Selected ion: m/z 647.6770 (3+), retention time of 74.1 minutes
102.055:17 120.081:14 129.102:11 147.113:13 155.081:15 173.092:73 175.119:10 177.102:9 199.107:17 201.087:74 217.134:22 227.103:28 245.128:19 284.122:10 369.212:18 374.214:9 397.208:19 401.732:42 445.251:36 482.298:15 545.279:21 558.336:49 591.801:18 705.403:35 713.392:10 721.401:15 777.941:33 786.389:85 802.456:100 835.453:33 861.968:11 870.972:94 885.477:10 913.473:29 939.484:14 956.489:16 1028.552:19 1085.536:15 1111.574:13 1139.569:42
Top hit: AEADLVRGTPEPFLAQAR [0.99]
Modified residues: none | Elemental formula: C85H137N25O27 | Calculated mass: 1940.0116 Da | Error: -1.2 ppm | Bond coverage: 11 of 17 | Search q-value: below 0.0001 | From protein: Rho GTPase-activating protein 39 (Arhgap39, P59281) | Position in protein: 534-551 | Protein's organism: Mus musculus
Peak labels:
- 102.055: immonium E
- 120.081: immonium F
- 173.092: a2
- 175.119: y1
- 199.107: int. TP
- 201.087: b2
- 217.134: int. PF-28
- 227.103: int. PE
- 245.128: int. PF
- 374.214: y3
- 401.732: y7^2+
- 445.251: y4
- 558.336: y5
- 705.403: y6
- 721.401: y13^2+
- 777.941: y14^2+
- 802.456: y7
- 835.453: y15^2+
- 861.968: y16-18^2+
- 870.972: y16^2+
- 885.477: a9
- 913.473: b9
- 1028.552: y9
- 1111.574: a11
- 1139.569: b11
Probable second peptide in the scan: LPEGIPEQWAR, charge 2, m/z 648.34; its peaks: b4 397.208, y6 786.389, y8 956.489, y9 1085.536

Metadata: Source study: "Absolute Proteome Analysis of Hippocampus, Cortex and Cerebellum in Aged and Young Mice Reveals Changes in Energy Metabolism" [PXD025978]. Taxon: Mus musculus. Sample details: strain: C57BL/10J; extract: SDS lysate, MED FASP LysC and trypsin digest. Enzyme used for proteolysis: trypsin. The instrument in this experiment was Q Exactive HF; ions were fragmented by HCD.